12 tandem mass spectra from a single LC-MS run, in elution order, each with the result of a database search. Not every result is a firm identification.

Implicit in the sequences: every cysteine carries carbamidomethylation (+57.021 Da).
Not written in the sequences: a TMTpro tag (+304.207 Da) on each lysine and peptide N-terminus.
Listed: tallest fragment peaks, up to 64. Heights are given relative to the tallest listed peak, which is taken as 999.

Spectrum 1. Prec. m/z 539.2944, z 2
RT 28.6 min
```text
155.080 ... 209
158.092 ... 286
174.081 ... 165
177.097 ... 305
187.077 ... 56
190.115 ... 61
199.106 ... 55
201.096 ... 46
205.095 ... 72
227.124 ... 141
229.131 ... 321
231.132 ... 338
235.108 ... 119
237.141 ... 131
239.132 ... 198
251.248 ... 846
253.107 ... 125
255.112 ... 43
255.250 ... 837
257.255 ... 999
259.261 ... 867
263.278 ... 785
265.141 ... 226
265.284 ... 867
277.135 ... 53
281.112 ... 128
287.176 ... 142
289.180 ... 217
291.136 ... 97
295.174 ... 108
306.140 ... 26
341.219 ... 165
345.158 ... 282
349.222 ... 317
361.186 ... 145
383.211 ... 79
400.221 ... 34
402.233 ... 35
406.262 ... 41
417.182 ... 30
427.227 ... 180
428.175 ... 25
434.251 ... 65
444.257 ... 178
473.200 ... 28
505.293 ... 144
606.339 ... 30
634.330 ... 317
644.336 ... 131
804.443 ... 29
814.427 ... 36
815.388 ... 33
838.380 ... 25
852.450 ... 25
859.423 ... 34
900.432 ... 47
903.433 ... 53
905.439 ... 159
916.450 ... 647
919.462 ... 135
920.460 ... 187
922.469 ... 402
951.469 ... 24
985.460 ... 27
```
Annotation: y4 444.26; y6 644.34; b1 434.25; b2 505.29; b3 634.33; y1-17 158.09; y2-17 229.13; y4-17 427.23; b5-18 814.43; a1 406.26; a3 606.34
Interpretation: EAEPTAR [highly likely, 85%]
Mass error: -4.1 ppm | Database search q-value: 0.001 | Species: Cricetulus griseus

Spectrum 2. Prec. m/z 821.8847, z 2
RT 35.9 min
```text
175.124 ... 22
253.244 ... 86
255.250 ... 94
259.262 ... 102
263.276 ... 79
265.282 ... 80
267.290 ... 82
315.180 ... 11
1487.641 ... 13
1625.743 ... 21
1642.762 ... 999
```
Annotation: precursor 1642.76
Interpretation: AEGCSTEEGSGVR [about even, 60%]

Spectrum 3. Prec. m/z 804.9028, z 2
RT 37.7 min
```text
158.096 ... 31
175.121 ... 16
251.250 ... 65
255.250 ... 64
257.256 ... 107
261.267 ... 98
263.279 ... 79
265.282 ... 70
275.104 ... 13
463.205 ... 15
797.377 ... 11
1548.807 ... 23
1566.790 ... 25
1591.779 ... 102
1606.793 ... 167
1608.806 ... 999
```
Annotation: y1 175.12; y3 463.21; precursor 1608.81
Interpretation: RLQEEADQCR [about even, 60%]

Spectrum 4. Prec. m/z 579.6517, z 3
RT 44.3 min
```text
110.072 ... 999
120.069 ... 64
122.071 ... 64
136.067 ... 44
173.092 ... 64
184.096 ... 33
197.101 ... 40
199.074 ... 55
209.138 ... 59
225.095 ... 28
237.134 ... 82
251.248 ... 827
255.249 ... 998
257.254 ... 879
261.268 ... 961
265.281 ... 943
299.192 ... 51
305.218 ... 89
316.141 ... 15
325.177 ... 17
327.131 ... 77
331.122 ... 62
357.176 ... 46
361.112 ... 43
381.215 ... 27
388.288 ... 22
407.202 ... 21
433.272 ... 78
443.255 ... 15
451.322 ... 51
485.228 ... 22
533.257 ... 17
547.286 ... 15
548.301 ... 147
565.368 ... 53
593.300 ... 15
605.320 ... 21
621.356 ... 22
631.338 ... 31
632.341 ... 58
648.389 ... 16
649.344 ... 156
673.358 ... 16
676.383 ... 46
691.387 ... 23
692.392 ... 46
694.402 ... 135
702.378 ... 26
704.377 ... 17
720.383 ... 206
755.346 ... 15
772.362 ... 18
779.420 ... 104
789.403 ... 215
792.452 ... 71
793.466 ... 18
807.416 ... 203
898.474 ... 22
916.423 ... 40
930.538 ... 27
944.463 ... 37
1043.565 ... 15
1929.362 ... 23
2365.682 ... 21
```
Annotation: y1 451.32; y2 565.37; y3 694.40; y4 793.47; y5 930.54; b1 433.27; b2 548.30; b3 649.34; b4 720.38; b5 807.42; b6 944.46; b7 1043.57; y3-18 676.38; b3-18 631.34; b4-18 702.38; b5-18 789.40; a3 621.36; a4 692.39; a5 779.42; immonium H 110.07
Interpretation: QDTASHVENK [almost certain, 99%]
Mass error: -1.0 ppm | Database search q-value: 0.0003 | Species: Cricetulus griseus

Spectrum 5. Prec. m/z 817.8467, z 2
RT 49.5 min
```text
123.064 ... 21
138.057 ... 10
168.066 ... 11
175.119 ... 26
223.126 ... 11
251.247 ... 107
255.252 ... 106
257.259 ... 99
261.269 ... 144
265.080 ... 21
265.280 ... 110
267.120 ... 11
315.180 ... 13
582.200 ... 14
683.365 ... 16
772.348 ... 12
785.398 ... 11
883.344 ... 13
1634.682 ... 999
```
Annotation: y1 175.12; y7 883.34; precursor 1634.68
Interpretation: NSMDSVDSCCR [about even, 60%]

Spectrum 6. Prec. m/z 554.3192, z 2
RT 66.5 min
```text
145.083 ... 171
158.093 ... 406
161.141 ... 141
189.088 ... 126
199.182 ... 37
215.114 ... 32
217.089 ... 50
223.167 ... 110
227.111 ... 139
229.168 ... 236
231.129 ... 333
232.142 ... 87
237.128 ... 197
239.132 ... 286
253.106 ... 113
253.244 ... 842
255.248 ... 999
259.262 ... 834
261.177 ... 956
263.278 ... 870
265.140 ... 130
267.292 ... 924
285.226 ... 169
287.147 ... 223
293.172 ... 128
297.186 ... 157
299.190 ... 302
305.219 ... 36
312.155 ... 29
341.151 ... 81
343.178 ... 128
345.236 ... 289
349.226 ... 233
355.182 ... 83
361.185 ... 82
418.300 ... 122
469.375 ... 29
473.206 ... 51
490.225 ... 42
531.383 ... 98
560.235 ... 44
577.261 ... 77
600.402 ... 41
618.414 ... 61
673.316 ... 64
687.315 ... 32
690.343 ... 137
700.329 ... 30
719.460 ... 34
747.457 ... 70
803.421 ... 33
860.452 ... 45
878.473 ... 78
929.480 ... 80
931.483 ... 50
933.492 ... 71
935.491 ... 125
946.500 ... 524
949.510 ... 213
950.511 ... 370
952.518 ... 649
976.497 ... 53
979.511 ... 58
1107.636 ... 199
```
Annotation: y2 232.14; y3 361.19; y4 490.23; y5 577.26; y6 690.34; b1 418.30; b2 531.38; b3 618.41; b4 747.46; y1-17 158.09; y2-17 215.11; y3-18 343.18; y4-17 473.21; y5-17 560.24; y6-17 673.32; b3-18 600.40; a4 719.46; precursor 1107.64
Interpretation: ILSEEGR [highly likely, 90%]
Mass error: -1.6 ppm | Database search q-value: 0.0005

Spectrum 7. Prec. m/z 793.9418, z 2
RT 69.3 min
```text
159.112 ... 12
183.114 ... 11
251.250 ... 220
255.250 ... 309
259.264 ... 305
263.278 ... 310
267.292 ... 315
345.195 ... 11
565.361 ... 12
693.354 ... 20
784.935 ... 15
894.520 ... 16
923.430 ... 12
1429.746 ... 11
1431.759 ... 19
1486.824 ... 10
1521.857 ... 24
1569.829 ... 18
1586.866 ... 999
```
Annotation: y2 565.36; y5 894.52; b3 693.35; b5 923.43; precursor-18^2 784.94; precursor 1586.87
Interpretation: CEVTEVNK [highly likely, 90%]
Mass error: +3.8 ppm | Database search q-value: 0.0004 | Species: Cricetulus griseus

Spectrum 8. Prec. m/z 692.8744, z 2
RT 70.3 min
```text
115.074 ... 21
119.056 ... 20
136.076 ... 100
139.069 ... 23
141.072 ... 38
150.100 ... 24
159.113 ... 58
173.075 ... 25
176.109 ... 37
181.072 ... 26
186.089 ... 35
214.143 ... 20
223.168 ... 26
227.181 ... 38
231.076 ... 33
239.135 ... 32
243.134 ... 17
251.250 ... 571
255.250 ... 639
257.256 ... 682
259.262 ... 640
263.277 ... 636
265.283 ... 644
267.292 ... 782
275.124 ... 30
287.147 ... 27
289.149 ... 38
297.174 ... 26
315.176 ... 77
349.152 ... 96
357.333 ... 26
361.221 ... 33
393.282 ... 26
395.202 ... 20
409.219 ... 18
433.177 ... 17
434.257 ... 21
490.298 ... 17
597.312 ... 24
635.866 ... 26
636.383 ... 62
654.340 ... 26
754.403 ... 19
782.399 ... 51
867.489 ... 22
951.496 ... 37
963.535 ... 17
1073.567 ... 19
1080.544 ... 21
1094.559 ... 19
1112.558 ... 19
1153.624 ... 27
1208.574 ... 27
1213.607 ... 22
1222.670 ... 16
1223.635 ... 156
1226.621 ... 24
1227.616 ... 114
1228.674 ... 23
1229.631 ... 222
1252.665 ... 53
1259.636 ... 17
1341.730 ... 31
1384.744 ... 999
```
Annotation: y3 361.22; y8 951.50; b1 434.26; b2 597.31; b3 654.34; b4 782.40; a4 754.40; precursor 1384.74; immonium Y 136.08
Interpretation: EYGQIESVR [highly likely, 90%]
Mass error: +1.7 ppm | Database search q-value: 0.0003

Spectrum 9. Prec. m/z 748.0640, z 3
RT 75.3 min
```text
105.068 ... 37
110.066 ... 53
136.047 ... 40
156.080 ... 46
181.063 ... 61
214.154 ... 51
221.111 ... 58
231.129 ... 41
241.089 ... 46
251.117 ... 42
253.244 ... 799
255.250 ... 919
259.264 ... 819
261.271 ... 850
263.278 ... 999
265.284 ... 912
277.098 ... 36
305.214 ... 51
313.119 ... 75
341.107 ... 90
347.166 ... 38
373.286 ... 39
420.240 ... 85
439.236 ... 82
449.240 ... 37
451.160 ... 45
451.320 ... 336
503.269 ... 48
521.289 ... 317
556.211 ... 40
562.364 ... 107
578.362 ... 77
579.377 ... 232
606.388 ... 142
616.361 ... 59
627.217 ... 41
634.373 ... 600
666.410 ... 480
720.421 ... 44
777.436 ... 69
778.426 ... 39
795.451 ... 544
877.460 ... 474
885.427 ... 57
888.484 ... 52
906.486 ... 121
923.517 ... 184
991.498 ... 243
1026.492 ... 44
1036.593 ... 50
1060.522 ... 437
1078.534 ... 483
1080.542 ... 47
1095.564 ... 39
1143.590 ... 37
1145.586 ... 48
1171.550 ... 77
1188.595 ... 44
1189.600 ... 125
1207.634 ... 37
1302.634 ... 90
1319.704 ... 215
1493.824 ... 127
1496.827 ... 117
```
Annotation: y1 451.32; y2 579.38; y3 666.41; y4 795.45; y5 923.52; y6 1036.59; b1 420.24; b2 521.29; b3 634.37; b5 877.46; b6 991.50; b7 1078.53; y4-18 777.44; y4-17 778.43; y5-17 906.49; b3-18 616.36; b7-18 1060.52; b8-18 1188.60; b9-17 1302.63; cleaved tag 305.21
Interpretation: DTLNENSQLQESQK [almost certain, 99%]
Mass error: -1.4 ppm | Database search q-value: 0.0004

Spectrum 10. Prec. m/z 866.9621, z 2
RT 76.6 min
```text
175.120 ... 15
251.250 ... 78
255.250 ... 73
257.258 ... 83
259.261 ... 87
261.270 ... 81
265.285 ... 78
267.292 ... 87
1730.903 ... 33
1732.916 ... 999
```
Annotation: y1 175.12; precursor 1732.92
Interpretation: DSAGSAAGGPVEAAIR [about even, 60%]

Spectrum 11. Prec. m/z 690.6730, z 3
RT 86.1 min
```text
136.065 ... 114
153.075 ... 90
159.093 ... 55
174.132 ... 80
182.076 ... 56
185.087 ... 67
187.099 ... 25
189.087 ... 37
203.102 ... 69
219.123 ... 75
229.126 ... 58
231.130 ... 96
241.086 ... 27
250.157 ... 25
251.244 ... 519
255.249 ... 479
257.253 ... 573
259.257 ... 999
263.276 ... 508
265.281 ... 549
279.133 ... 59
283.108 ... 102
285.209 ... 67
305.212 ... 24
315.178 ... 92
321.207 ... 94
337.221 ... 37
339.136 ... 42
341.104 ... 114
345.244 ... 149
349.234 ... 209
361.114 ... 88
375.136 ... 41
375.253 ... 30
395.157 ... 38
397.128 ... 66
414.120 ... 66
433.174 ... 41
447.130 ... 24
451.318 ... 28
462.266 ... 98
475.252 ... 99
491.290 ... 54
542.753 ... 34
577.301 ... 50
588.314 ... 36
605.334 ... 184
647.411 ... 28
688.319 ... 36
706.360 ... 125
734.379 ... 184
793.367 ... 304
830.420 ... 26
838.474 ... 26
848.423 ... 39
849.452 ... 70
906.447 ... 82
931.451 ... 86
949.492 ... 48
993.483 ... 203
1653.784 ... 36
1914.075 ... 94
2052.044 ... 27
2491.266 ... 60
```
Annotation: y4 462.27; y5 577.30; y7 793.37; y8 906.45; y9 993.48; b1 491.29; b2 605.33; b3 734.38; b4 848.42; y6-18 688.32; b2-17 588.31; b4-18 830.42; b5-18 931.45; immonium W 159.09; cleaved tag 305.21
Interpretation: WNENTQSLSEDSTVR [almost certain, 99%]
Mass error: -0.7 ppm | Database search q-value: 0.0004 | Species: Cricetulus griseus

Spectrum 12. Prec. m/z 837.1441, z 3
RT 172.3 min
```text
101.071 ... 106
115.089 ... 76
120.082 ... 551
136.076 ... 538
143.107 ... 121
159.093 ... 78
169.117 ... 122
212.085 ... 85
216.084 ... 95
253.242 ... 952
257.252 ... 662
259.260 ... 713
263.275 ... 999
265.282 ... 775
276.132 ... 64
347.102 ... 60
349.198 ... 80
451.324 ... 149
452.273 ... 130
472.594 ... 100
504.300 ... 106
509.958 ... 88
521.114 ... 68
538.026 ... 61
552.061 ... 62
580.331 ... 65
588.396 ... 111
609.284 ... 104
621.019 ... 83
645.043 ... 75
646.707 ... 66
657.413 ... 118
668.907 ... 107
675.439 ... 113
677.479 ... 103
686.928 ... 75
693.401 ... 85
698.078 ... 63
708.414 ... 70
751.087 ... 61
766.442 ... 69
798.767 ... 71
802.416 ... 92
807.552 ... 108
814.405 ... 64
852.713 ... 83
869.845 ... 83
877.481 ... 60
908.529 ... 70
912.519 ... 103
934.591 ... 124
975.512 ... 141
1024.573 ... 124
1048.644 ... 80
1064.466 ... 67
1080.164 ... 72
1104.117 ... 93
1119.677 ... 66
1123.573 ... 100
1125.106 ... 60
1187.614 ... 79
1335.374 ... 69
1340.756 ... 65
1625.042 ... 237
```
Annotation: y1 451.32; y3 677.48; y5 934.59; b3 588.40; b4 675.44; b7 1024.57; b8 1187.61; b4-18 657.41; immonium Q 101.07; immonium F 120.08; immonium Y 136.08
Interpretation: ALVSFSDYQIFQELIK [highly likely, 90%]
Mass error: -0.8 ppm | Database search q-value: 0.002

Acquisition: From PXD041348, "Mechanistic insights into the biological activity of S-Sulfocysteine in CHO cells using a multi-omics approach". The sample originates from Cricetulus griseus. Sample details: run type: fraction series; strain: CHO-K1 GS; material: cells; extract: tryptic peptides, high pH reversed-phase fraction; fraction: fraction 1. The peptides come from proteins digested with trypsin. Note that the instrument was timsTOF Pro.